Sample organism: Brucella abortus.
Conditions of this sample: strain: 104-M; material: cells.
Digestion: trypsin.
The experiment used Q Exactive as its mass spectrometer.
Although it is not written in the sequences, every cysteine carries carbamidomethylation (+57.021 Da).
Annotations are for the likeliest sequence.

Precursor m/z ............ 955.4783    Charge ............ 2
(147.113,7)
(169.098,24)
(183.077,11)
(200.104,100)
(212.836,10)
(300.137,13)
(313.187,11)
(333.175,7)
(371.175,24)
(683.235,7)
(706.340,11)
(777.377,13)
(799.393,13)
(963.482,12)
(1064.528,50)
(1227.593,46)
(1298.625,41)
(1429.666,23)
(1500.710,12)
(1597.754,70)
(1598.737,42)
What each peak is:
147.113  y1 +K
333.175  y3 +GE
706.340  y6 +EML
777.377  y7 +A
963.482  y9 +SV
1064.528  y10 +T
1227.593  y11 +Y
1298.625  y12 +A
1429.666  y13 +M
1500.710  y14 +A
1597.754  y15 +P
799.393  y15++
200.104  b2 +AQ
313.187  b3 +L
183.077  b2-NH3
169.098  int(PA)
300.137  int(PAM)
371.175  int(PAMA)
Suggested sequence: AQLPAMAYTSVAEMLGEK
Confidence: very high
Mods: none
Molecular formula: C83H136N20O27S2
Intensity explained: 89%
Organism: Brucella abortus
Residues the ladder does not order: A1-Q2, S10-V11, E13-L15, G16-E17